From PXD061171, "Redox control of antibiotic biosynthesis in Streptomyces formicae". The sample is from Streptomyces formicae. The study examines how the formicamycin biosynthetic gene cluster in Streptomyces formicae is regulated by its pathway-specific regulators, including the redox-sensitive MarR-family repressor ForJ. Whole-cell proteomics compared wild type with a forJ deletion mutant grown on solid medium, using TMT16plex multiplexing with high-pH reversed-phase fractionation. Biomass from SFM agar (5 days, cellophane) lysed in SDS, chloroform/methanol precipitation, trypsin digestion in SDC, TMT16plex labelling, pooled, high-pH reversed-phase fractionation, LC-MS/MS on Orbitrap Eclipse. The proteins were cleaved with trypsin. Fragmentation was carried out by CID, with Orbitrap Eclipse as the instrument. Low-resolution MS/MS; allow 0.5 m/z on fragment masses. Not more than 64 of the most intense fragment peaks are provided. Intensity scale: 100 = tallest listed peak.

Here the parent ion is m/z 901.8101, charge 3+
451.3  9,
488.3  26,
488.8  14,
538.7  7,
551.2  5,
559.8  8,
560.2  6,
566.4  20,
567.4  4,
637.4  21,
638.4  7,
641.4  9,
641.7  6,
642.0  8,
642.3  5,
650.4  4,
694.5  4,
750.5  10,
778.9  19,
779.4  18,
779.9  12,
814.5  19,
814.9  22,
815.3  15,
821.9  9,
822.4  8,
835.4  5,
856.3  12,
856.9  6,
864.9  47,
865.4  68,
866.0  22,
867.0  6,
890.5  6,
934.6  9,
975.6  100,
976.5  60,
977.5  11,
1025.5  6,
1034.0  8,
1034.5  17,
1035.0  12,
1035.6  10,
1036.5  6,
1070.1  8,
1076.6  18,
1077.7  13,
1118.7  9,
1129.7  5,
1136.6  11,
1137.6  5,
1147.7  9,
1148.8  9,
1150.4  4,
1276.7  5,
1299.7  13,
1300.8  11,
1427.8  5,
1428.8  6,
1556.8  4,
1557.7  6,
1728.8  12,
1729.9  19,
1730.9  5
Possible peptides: {"[TMTpro]-AVAEC[Carbamidomethyl]VTTYQEATPQLADK[TMTpro]": "firm"}
Mods: a TMTpro tag on the N-terminus, carbamidomethylation on C5 and a TMTpro tag on K19
Chemical formula: C105[13C]14H193N25[15N]4O39S
Theoretical neutral mass: 2702.4082 Da
Precursor error: +0.1 ppm
Bonds covered: 12 of 18
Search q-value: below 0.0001
Residues whose order the peaks leave open: A1-C5, P14-Q15
Ion assignments: 451.3 (y(1)); 488.3 (y(6)++); 566.4 (y(2)); 567.4 (y(2) M+1); 637.4 (y(3)); 638.4 (y(3) M+1); 641.4 (b(9)-H2O++); 650.4 (b(9)++); 750.5 (y(4)); 778.9 (b(11)++); 814.9 (b(12)++); 835.4 (b(5)); 864.9 (b(13)++); 934.6 (b(6)); 975.6 (y(6)); 976.5 (y(6) M+1); 1034.5 (b(16)++); 1076.6 (y(7)); 1077.7 (y(7) M+1); 1129.7 (y(8)-H2O); 1136.6 (b(8)); 1137.6 (b(8) M+1); 1147.7 (y(8)); 1276.7 (y(9)); 1299.7 (b(9)); 1300.8 (b(9) M+1); 1427.8 (b(10)); 1556.8 (b(11)); 1728.8 (b(13))